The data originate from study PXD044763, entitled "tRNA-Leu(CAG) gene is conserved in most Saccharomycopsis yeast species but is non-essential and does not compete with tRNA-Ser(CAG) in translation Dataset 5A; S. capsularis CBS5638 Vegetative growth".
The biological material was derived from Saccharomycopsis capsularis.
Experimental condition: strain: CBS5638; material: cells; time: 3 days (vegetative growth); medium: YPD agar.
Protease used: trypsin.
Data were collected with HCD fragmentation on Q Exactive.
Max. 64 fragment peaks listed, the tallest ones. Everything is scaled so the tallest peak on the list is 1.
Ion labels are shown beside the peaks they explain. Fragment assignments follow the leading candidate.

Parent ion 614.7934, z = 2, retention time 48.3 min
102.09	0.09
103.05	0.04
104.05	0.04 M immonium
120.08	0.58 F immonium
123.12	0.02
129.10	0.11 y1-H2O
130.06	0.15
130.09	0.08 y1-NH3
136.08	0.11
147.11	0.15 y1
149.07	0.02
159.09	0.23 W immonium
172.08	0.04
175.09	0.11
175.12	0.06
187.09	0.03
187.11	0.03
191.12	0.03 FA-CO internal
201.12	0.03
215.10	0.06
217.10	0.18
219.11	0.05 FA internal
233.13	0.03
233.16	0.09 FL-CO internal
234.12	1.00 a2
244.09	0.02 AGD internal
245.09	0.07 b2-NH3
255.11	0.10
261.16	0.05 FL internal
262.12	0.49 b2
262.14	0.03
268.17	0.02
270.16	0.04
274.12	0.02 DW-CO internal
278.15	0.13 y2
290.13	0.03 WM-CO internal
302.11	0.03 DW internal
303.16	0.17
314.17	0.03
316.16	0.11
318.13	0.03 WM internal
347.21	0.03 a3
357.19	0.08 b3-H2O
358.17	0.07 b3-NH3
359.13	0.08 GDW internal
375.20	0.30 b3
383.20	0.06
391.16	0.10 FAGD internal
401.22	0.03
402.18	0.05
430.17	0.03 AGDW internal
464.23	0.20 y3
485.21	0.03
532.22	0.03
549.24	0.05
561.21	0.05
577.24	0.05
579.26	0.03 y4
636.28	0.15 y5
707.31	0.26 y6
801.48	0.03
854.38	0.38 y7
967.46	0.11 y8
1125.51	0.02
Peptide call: NFLFAGDWMK
Confidence: confident
PTMs: none
From protein: Carboxypeptidase (DASC09_019470, A0AAV5QJ30)
Protein positions: 430-439
Measured neutral mass: 1227.572 Da
Order taken from the database: N1-F2